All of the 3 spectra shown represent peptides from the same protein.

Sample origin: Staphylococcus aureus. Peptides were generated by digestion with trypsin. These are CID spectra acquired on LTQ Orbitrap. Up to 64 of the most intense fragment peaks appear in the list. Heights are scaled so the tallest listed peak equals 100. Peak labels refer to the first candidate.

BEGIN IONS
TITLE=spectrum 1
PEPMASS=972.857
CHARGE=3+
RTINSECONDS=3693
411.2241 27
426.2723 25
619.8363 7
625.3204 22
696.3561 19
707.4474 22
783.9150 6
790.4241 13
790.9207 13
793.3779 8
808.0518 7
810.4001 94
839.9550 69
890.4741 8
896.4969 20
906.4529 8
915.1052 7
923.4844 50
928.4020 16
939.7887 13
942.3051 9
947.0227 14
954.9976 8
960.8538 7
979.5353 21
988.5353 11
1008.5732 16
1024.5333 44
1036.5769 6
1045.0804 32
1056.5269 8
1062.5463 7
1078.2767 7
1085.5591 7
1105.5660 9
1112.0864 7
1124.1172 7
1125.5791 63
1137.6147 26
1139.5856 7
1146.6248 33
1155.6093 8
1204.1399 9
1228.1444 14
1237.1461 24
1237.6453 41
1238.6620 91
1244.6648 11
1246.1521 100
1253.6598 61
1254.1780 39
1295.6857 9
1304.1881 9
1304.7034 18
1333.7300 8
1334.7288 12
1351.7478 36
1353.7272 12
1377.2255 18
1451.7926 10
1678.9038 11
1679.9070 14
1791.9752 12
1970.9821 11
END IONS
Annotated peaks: y3 +TYK at 411.2241; y5 +DV at 625.3204; y6 +A at 696.3561; y7 +N at 810.4001; y8 +L at 923.4844; y9 +T at 1024.5333; y10 +T at 1125.5791; y11^2 +L at 619.8363; y15^2 at 839.9550; y16^2 +T at 890.4741; y17^2 +E at 954.9976; y20^2 +SDV at 1105.5660; y23^2 +PAL at 1246.1521; y24^2 +V at 1295.6857; b4 at 426.2723; b7 +PAL at 707.4474; b10 +SDV at 1008.5732; b11 +E at 1137.6147; b12 +T at 1238.6620; b13 +I at 1351.7478; b16 +NNV at 1678.9038; b17 +L at 1791.9752; y7-17 at 793.3779; y8-17 at 906.4529; y23-18^2 at 1237.1461; y23-17^2 at 1237.6453; b13-18 at 1333.7300; b13-17 at 1334.7288; b16 isotope at 1679.9070
Candidate: LVNVPALSDVETINNVLTTLNADVTYK, 99%

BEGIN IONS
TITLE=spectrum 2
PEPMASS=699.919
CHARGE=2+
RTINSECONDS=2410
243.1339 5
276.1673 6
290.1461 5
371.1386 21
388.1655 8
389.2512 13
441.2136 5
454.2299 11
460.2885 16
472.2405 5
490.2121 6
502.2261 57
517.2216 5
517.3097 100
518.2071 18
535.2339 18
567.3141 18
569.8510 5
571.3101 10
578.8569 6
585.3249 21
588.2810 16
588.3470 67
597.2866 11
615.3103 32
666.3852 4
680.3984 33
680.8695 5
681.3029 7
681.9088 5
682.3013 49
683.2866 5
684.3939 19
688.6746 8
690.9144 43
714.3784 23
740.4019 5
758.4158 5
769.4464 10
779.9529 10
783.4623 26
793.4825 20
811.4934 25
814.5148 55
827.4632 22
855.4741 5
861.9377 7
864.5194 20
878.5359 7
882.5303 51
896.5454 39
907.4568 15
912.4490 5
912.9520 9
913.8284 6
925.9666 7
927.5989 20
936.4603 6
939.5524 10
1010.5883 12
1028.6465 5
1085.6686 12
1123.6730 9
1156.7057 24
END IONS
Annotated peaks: y2 +TR at 276.1673; y3 +I at 389.2512; y4 +A at 460.2885; y5 +G at 517.3097; y6 +A at 588.3470; y8 +LI at 814.5148; y9 +L at 927.5989; y10 +T at 1028.6465; y11 +G at 1085.6686; y12 +A at 1156.7057; y12^2 at 578.8569; b2 +IE at 243.1339; b5 +AGT at 472.2405; b6 +L at 585.3249; b8 +LI at 811.4934; b9 +A at 882.5303; b10 +G at 939.5524; b11 +A at 1010.5883; b12 +I at 1123.6730; y12-18^2 at 569.8510; b5-18 at 454.2299; b6-18 at 567.3141; b7-18 at 680.3984; b8-18 at 793.4825; b9-18 at 864.5194; precursor-18^2 at 690.9144
Candidate: IEAGTLLIAGAITR, 99%

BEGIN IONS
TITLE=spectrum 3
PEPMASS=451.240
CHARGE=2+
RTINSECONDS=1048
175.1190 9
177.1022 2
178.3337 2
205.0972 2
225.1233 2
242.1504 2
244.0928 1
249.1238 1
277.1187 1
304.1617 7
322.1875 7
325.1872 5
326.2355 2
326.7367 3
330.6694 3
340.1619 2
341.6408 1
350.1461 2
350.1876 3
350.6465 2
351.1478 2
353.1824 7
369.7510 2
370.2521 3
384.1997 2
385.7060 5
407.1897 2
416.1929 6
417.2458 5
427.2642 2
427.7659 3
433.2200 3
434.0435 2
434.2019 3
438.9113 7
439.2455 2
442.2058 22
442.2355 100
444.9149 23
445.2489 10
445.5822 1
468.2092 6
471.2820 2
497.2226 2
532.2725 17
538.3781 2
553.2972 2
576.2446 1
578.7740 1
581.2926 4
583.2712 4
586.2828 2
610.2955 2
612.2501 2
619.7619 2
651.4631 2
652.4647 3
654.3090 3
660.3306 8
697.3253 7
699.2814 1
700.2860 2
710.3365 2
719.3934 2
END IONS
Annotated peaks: y1 +R at 175.1190; y2 +E at 304.1617; y3 +I at 417.2458; y4 +D at 532.2725; y6 +GA at 660.3306; y6^2 at 330.6694; b2 +QL at 242.1504; y5-17 at 586.2828; b2-17 at 225.1233; b4-17 at 353.1824; b5-17 at 468.2092; b6-17 at 581.2926; b7-17 at 710.3365; precursor-18^2 at 442.2355; GAD internal at 244.0928
Candidate: QLGADIER, 98%

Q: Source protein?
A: UDP-N-acetylglucosamine 1-carboxyvinyltransferase 1 (murA1, Q931H5).

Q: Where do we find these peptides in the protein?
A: LVNVPALSDVETINNVLTTLNADVTYK (42-68), IEAGTLLIAGAITR (237-250), QLGADIER (411-418).

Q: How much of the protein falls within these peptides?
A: Together they cover 49 out of 421 residues (12%).